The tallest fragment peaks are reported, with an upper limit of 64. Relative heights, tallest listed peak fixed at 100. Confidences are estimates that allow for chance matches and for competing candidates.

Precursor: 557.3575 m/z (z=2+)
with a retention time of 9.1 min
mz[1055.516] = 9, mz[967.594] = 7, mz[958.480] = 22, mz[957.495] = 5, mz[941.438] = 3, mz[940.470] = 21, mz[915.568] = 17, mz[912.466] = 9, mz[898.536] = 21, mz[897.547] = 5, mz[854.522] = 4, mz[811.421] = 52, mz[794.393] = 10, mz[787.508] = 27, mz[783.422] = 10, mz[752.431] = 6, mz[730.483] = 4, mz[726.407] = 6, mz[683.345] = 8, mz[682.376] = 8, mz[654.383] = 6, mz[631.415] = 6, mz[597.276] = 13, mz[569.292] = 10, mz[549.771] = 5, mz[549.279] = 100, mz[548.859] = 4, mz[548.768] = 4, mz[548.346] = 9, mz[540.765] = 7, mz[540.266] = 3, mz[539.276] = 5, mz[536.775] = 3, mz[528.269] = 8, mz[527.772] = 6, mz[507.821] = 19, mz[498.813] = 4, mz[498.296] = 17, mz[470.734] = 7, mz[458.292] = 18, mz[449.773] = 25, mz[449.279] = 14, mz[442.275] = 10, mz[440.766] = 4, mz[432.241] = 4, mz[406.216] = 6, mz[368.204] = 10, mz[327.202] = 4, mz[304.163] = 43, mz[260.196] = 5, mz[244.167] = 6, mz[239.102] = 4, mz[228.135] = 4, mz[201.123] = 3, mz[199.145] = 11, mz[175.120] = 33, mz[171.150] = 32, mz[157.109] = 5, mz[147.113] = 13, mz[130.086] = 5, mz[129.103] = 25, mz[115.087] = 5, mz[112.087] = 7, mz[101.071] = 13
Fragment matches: 147.113 (y1 +K), 260.196 (y2 +L), 631.415 (y5 +KDK), 730.483 (y6 +V), 787.508 (y7 +G), 915.568 (y8 +Q), 458.292 (y8²⁺), 507.821 (y9²⁺ +V), 199.145 (b2 +VV), 327.202 (b3 +Q), 726.407 (b7), 854.522 (b8 +K), 967.594 (b9 +L), 129.103 (y1-H2O), 130.086 (y1-NH3), 897.547 (y8-H2O), 898.536 (y8-NH3), 449.279 (y8-H2O²⁺), 449.773 (y8-NH3²⁺), 498.813 (y9-H2O²⁺), 171.150 (a2), 548.346 (p-H2O²⁺), 101.071 (Imm-Q)
Best hit: VVQGVKDKLK
Chance of being right: 99%
Modified residues: none
Error: +7.8 ppm
Intensity explained: 37%
Backbone bonds with an ion: 8 of 9
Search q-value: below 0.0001
Likely also present: RFQHIEER (2+), giving 175.120 (y1), 304.163 (y2), 569.292 (b4), 682.376 (b5), 683.345 (y5), 811.421 (b6), 940.470 (b7), 958.480 (y7)

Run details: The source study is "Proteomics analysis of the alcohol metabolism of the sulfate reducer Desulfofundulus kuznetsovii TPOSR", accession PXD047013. Sample from Desulfofundulus sp. TPOSR. Experimental condition: strain: TPOSR (DSM 110707); genome: GCF_011393055.1; material: cells; treatment: lactate (20 mM) as electron donor; time: mid-exponential phase. The digestion used trypsin. Fragmentation by HCD; spectra measured on Orbitrap Exploris 480.